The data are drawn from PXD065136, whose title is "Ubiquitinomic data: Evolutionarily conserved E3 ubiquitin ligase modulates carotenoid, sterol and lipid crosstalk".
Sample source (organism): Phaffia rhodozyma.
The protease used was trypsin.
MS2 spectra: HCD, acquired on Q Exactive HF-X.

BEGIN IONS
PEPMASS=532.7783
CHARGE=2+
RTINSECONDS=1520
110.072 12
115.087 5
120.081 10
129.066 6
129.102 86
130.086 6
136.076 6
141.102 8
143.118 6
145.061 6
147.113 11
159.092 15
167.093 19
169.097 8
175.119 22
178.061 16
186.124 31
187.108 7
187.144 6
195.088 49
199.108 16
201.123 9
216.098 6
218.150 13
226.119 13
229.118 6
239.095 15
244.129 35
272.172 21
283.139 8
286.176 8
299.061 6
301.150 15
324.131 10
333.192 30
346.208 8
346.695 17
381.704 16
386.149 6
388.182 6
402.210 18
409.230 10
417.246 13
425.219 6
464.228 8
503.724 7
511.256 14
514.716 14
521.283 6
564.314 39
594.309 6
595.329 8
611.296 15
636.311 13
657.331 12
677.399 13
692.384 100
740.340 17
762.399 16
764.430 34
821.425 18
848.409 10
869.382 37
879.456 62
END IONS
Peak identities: y1 at 175.12; y2 at 272.17; y3 at 409.23; y5 at 595.33; y6 at 692.38; y6++ at 346.70; y7 at 821.43; b2 at 145.06; b3 at 244.13; y7-H2O++ at 402.21; b3-H2O at 226.12; imm H at 110.07
Match: SGVEPSVHPR
Estimated confidence: very strong, 99%
Calculated monoisotopic mass: 1063.5411 Da | Precursor mass error: +0.9 ppm | Backbone bonds with an ion: 7 of 9 | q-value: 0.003 | Organism: Phaffia rhodozyma | Neutral mass: 1063.542 Da